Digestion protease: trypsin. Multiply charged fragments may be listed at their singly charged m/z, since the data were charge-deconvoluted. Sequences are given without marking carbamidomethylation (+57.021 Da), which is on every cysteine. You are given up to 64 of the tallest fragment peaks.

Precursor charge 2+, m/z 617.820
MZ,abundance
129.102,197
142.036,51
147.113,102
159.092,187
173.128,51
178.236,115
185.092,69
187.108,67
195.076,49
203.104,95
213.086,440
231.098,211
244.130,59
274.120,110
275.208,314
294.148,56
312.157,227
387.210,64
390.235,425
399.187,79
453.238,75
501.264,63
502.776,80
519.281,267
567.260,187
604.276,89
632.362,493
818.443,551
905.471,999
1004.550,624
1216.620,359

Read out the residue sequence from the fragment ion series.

The neutral mass is 1233.625 Da for the 2+ precursor at m/z 617.820.

y-ion ladder, read starting at the C-terminus, from H2O plus a proton (19.018):
y1 147.113: +128.095 = K
y2 275.208: +128.095 = K
y3 390.235: +115.027 = D
y4 519.281: +129.046 = E
y5 632.362: +113.081 = L/I
y6 818.443: +186.081 = W
y7 905.471: +87.028 = S
y8 1004.550: +99.079 = V
What remains between the final y ion and the whole peptide (MH+)? 230.08 = a gap that could be E + T

Reading, N- to C-terminus: (230.08 Da)VSWLEDKK (unresolved stretches are given as masses). L = Leu or Ile.

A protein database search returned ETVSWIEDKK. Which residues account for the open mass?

- ET: calculated 230.090, observed 230.08
Peptide mass: 1233.624 Da (calculated).

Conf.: high
Fragment annotation:
ion	m/z
y1-H2O	129.102
y1	147.113
immonium W	159.092
int. VS	187.108
a2	203.104
b2-H2O	213.086
b2	231.098
int. DK	244.130
int. SW	274.120
y2	275.208
b3-H2O	312.157
y3	390.235
b4-H2O	399.187
y7^2	453.238
y4-H2O	501.264
y8^2	502.776
y4	519.281
y5	632.362
y6	818.443
y7	905.471
y8	1004.550